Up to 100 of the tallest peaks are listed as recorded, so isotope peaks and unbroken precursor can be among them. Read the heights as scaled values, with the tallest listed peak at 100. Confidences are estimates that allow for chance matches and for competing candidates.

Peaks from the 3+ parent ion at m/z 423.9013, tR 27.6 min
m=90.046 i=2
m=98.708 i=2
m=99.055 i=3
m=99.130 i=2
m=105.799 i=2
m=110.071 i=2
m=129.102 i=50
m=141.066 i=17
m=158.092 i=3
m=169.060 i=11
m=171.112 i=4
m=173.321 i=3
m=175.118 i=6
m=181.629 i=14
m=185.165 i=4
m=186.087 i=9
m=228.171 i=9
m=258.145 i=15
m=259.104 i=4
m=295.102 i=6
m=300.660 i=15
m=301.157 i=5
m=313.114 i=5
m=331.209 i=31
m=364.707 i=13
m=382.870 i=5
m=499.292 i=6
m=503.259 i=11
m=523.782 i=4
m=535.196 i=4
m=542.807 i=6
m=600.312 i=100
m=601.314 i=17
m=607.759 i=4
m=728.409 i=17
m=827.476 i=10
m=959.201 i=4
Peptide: ANSGLVKPGDVGR
Reliability: 99%
Not ruled out: nothing close
Mods: none; Formula: C53H92N18O18; Error: -1.3 ppm; Cleavages seen: 8 of 12; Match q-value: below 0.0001; Order not shown by the fragments: A1-N2, G4-L5, G9-D10, V11-G12
Matched peaks: 158.092 is a2; 169.060 is b2-NH3; 171.112 is int. GL; 175.118 is y1; 186.087 is b2; 228.171 is int. VK; 258.145 is int. SGL; 259.104 is int. NSG; 300.660 is y6²⁺; 313.114 is b4-NH3; 331.209 is y3; 364.707 is y7²⁺; 499.292 is y10²⁺; 503.259 is y5; 542.807 is y11²⁺; 600.312 is y6; 601.314 is y6 M+1; 728.409 is y7; 827.476 is y8

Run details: The sample under study is from Arabidopsis thaliana. The sample: genotype: DCS1 overexpression (YFP tag); treatment: immunoprecipitation bait DCS1 (YFP tag). The enzyme used for digestion was trypsin. The fragmentation method was HCD, and the measurements were made on Orbitrap Fusion.